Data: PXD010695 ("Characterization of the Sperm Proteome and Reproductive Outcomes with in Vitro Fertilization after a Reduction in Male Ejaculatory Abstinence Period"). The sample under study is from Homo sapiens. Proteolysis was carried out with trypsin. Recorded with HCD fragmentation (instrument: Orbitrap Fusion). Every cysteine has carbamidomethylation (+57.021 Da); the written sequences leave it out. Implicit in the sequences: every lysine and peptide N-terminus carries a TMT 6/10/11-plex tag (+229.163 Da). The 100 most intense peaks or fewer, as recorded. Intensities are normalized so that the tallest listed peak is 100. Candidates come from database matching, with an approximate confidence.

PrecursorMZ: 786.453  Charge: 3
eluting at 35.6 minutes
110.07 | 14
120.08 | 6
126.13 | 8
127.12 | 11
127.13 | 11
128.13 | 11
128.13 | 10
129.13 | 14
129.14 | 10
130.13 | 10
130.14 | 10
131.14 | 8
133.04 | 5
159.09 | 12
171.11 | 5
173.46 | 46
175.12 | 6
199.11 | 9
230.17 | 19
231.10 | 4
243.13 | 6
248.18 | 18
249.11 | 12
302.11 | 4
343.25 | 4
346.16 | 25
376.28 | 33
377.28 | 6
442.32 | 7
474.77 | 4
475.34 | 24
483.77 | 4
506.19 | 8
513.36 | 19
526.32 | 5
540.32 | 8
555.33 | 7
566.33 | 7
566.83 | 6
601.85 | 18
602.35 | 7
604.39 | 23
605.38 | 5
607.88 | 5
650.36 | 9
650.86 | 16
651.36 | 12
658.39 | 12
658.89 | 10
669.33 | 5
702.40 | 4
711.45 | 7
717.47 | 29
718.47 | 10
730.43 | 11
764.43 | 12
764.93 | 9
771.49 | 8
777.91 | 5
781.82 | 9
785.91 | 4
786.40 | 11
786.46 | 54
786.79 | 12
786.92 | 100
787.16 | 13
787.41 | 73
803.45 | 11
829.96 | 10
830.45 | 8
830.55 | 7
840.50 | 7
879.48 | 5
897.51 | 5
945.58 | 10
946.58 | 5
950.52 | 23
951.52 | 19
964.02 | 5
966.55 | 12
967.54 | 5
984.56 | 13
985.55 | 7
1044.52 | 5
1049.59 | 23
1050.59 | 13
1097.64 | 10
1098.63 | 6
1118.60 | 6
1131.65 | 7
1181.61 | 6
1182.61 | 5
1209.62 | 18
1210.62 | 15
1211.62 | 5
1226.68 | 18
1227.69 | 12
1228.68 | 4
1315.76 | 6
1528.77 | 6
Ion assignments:
126.13 → reporter ion
127.12 → reporter ion
127.13 → reporter ion
128.13 → reporter ion
128.13 → reporter ion
129.13 → reporter ion
129.14 → reporter ion
130.13 → reporter ion
130.14 → reporter ion
131.14 → reporter ion
159.09 → immonium W
230.17 → intact tag
343.25 → b1+
376.28 → y1+
377.28 → y1+ iso1
442.32 → b2+
475.34 → y2+
513.36 → b3+
566.33 → y7++
566.83 → y7++ iso1
604.39 → y3+
605.38 → y3+ iso1
711.45 → b5+
717.47 → y4+
718.47 → y4+ iso1
830.55 → y5+
840.50 → b6+
897.51 → b7+
945.58 → y6+
946.58 → y6+ iso1
966.55 → b8-H2O+
984.56 → b8+
1097.64 → b9+
1131.65 → y7+
1226.68 → b10+
1227.69 → b10+ iso1
1228.68 → b10+ iso2
Putative IDs: {"LVAPTEGSLEWDILEVK": "99%"}
Formula: C103[13C]8H179N21[15N]2O32; Monoisotopic mass: 2356.3296 Da; Matched intensity: 34%; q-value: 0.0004; Protein: WD repeat-containing protein 41 (WDR41, Q9HAD4); Location: 200-216; Species: Homo sapiens; Measured neutral mass: 2356.337 Da; Order not fixed by the main ion series: P4-T5